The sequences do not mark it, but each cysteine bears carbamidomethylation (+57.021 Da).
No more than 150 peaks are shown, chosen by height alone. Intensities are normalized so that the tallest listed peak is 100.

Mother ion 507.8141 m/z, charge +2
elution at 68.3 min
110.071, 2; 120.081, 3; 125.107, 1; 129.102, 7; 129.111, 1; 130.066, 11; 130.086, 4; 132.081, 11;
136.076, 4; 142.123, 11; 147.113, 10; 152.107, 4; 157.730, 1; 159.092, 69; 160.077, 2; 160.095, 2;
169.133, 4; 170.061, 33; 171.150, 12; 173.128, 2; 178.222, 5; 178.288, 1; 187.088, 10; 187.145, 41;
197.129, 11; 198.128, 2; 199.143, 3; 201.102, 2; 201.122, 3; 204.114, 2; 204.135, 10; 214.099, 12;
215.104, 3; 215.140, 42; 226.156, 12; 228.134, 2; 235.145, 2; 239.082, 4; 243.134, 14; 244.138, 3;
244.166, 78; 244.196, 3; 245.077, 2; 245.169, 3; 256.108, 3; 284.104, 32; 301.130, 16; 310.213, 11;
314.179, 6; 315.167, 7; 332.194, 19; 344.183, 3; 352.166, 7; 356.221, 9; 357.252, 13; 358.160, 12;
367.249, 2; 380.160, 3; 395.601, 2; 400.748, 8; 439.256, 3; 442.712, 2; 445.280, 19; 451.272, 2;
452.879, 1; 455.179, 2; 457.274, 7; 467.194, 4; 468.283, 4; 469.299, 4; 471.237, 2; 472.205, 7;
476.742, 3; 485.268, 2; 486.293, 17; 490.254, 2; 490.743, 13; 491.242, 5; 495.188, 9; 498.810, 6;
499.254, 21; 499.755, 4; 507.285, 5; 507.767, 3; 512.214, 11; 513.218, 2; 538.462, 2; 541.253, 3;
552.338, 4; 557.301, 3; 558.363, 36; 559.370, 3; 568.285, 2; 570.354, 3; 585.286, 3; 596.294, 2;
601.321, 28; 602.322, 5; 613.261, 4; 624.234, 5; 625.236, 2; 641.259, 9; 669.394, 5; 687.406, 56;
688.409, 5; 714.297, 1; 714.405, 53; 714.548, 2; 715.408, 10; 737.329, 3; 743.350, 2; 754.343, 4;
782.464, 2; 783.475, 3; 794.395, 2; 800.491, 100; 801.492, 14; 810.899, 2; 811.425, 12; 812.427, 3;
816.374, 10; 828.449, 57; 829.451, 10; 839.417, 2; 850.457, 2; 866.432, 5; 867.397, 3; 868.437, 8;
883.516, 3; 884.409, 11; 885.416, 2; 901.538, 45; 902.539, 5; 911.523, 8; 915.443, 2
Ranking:
  LTLELIQGK (99%)
Monoisotopic mass: 1013.6121 Da; Precursor mass error: +1.5 ppm; Cleavages seen: 8 of 8; Protein match: DNA segment, Chr 17, human D6S56E 5 (D17H6S56E-5, A0ABJ3HKP8); Residues: 372-380; Neutral mass: 1013.614 Da; Residues the ladder does not order: none
Fragment ions:
y(1)-H2O	129.102
y(1)-NH3	130.086
y(1)	147.113
a(2)	187.145
b(2)-H2O	197.129
y(2)	204.135
b(2)	215.140
b(3)-H2O	310.213
y(3)-NH3	315.167
y(3)	332.194
int. TLE	344.183
int. LEL	356.221
y(7) 2+	400.748
b(4)-H2O	439.256
y(4)	445.280
y(8) 2+	451.272
p-H2O 2+	498.810
b(5)-H2O	552.338
y(5)	558.363
y(5) iso1	559.370
b(5)	570.354
y(6)-H2O	669.394
y(6)	687.406
y(6) iso1	688.409
y(7)	800.491
y(7) iso1	801.492
y(8)	901.538
y(8) iso1	902.539
Likely interfering peptide: WNLDELPK, charge 2, m/z 507.77; its peaks: y(2) 244.166, b(2) 301.130, y(3) 357.252, y(4) 486.293, y(5) 601.321, y(6) 714.405, y(7) 828.449

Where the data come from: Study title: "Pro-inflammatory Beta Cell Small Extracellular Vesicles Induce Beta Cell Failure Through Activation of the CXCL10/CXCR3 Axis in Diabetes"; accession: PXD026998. Sample species: Mus musculus. The sample: strain: MIN6; material: small extracellular vesicles from beta cells; treatment: pro-inflammatory cytokines. Proteins were digested with trypsin. Spectra were acquired by HCD fragmentation; the instrument was Orbitrap Fusion Lumos.